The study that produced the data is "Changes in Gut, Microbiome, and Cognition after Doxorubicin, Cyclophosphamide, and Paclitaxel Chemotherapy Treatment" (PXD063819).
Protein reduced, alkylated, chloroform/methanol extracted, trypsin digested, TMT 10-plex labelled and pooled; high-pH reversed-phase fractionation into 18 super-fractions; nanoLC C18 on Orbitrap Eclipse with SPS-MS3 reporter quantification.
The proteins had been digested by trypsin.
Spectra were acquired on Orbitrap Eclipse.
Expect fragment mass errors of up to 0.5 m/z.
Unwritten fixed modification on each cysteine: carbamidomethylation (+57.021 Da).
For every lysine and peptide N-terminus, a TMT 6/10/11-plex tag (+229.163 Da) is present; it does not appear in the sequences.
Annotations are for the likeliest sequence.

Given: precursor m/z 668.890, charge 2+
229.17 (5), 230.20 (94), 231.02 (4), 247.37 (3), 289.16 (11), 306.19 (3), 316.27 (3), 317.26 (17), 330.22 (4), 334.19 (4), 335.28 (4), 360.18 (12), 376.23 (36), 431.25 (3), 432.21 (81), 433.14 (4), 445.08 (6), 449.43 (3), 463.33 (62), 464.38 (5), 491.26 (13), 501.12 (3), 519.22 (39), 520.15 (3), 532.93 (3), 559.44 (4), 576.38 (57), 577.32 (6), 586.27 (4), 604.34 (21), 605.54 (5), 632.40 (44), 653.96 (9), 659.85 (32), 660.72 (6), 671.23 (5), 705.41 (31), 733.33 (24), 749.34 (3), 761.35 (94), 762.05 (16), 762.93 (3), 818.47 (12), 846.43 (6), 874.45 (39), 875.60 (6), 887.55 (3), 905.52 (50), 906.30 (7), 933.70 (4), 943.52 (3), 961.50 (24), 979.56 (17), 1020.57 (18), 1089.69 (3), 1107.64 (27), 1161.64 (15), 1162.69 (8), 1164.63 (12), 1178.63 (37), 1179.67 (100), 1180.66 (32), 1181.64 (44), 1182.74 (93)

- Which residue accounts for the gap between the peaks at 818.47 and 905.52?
  A difference of 87.05 is observed; it matches serine (S), residue mass 87.03.

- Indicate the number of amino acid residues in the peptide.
  8 residues in total.

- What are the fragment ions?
  376.23: y1 +K
463.33: y2 +S
576.38: y3 +I
705.41: y4 +E
818.47: y5 +L
905.52: y6 +S
1020.57: y7 +D
317.26: b1 +S
432.21: b2 +D
519.22: b3 +S
632.40: b4 +L
761.35: b5 +E
874.45: b6 +I
961.50: b7 +S
559.44: y3-NH3
887.55: y6-H2O
943.52: b7-H2O
289.16: a1
491.26: a3
604.34: a4
733.33: a5
846.43: a6
659.85: prec-H2O 2+
433.14: b2 iso1
464.38: y2 iso1
520.15: b3 iso1
577.32: y3 iso1
875.60: b6 iso1

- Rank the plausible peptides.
  SDSLEISK
Match probability: 99%

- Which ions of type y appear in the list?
  y1, y2, y3, y4, y5, y6 and y7.